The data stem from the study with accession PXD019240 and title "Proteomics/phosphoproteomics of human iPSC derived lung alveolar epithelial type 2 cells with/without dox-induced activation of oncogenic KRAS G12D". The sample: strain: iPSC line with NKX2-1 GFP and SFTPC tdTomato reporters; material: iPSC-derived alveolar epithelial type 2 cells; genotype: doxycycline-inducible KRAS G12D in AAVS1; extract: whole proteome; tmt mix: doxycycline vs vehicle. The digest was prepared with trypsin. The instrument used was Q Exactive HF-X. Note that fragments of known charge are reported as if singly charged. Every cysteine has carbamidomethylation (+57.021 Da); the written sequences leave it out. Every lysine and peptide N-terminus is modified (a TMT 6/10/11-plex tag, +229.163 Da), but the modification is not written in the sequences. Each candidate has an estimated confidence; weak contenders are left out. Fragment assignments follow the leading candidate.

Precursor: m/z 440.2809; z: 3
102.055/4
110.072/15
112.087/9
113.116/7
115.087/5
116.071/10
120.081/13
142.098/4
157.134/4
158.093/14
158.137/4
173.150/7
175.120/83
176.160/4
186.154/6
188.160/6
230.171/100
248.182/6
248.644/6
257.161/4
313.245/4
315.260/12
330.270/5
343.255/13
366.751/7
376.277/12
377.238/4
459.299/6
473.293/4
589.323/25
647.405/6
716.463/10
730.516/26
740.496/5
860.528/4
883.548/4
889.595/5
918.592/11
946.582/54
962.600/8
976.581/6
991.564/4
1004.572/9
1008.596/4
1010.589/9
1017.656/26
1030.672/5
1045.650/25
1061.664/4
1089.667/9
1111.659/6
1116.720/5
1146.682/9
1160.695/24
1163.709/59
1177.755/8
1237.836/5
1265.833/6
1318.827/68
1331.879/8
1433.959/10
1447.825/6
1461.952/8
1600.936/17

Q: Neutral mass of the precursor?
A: Computed: 1317.821 Da. Method: (m/z − 1.00728) × 3.

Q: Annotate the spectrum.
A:
imm. R-NH3	112.09
y1-NH3	158.09
y1	175.12
cleaved tag	230.17
y2-NH3	257.16
a1	315.26
b1	343.26
b3	589.32
y4	730.52
a4	918.59
b4	946.58
y6	976.58
a5	1017.66
b5	1045.65
parent	1318.83

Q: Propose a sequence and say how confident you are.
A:
- LMDKVVR - highly likely, 95%